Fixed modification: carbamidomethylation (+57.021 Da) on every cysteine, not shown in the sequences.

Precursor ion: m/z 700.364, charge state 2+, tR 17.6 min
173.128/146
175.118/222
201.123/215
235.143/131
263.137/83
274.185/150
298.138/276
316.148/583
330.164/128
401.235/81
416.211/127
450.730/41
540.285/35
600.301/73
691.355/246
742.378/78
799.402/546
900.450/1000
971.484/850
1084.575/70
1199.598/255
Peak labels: y1 +R = 175.118 | y6 = 742.378 | y7 +G = 799.402 | y8 +T = 900.450 | y8^2 = 450.730 | y9 +A = 971.484 | y10 +L = 1084.575 | y11 +D = 1199.598 | y11^2 = 600.301 | b2 +VT = 201.123 | b3 +D = 316.148 | b3-18 = 298.138 | a2 = 173.128 | parent-18^2 = 691.355 | int. TDL = 330.164
ID: VTDLATGTSHEIR
Est. probability: 99%
Backbone bonds with an ion: 7 of 12; Neutral mass: 1398.713 Da; Order taken from the database: V1-T2, T8-I12

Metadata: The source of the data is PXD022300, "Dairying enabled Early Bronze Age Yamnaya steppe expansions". enzyme=trypsin. Instrument of acquisition: Q Exactive HF.